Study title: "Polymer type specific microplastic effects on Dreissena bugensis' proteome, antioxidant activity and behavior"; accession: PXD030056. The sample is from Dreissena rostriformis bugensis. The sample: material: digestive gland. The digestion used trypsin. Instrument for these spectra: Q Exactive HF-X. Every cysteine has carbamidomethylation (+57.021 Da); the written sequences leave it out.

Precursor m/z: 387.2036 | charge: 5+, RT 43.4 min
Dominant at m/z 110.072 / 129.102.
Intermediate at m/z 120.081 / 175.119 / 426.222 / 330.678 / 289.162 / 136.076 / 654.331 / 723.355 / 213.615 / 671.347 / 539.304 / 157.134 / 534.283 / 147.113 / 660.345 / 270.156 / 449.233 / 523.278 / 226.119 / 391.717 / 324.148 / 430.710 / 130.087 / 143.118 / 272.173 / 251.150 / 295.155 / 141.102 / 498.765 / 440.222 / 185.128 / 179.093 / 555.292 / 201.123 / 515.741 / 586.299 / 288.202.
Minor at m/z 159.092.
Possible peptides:
* NSHLYHLAVDKDLHNR | 99%
Molecular formula: C84H130N28O25
Monoisotopic mass: 1930.9762 Da
Mass error: +2.8 ppm
Intensity explained: 50%
Cleavages seen: 9 of 15
From protein: Dihydrolipoyl dehydrogenase (DPMN_117738, A0A9D4GJK4)
Order not fixed by the main ion series: N1-L7
Peak labels: H immonium (110.072), Y immonium (136.076), internal LA-CO (157.134), y1 (175.119), internal LA (185.128), y3++ (213.615), internal HL (251.150), y4++ (270.156), y2 (289.162), y6++ (391.717), y3 (426.222), y7-H2O++ (440.222), y7++ (449.233), y8++ (498.765), y9++ (534.283), y4 (539.304), y5 (654.331)